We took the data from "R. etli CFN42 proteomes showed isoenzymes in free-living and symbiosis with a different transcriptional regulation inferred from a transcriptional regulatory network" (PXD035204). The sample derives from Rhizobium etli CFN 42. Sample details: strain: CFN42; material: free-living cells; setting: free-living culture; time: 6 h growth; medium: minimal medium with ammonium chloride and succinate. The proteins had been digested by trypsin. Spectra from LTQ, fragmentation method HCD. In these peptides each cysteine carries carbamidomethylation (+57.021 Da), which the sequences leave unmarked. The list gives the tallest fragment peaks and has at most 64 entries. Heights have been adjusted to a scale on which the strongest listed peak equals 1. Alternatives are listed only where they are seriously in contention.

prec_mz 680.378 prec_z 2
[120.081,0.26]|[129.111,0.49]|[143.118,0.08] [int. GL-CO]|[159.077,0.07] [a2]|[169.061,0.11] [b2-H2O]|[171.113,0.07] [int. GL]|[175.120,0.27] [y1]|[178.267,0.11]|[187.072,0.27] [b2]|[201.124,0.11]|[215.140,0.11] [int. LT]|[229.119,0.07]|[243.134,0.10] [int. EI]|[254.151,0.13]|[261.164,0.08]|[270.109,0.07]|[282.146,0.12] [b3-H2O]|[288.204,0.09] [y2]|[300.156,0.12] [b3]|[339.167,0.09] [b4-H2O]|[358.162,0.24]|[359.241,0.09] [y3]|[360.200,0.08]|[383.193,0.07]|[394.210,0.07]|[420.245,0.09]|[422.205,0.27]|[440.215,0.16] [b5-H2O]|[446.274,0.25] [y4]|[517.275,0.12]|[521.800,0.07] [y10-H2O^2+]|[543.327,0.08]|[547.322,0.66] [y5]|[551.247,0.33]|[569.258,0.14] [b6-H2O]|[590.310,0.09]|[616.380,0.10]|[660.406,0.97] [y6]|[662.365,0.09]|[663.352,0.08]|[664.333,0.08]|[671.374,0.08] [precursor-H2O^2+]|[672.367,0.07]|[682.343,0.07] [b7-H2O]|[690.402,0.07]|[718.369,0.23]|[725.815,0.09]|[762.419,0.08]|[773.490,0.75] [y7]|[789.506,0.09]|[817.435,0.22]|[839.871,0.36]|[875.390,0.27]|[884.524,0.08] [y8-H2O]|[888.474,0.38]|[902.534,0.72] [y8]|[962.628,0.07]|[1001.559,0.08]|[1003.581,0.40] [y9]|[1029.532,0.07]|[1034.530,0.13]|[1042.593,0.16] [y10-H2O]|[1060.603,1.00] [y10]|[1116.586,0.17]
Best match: EGLGTEILTSALR
P(correct): 99%
Modifications: none
Bond coverage: 11 of 12
Species: Rhizobium etli
Neutral mass: 1358.741 Da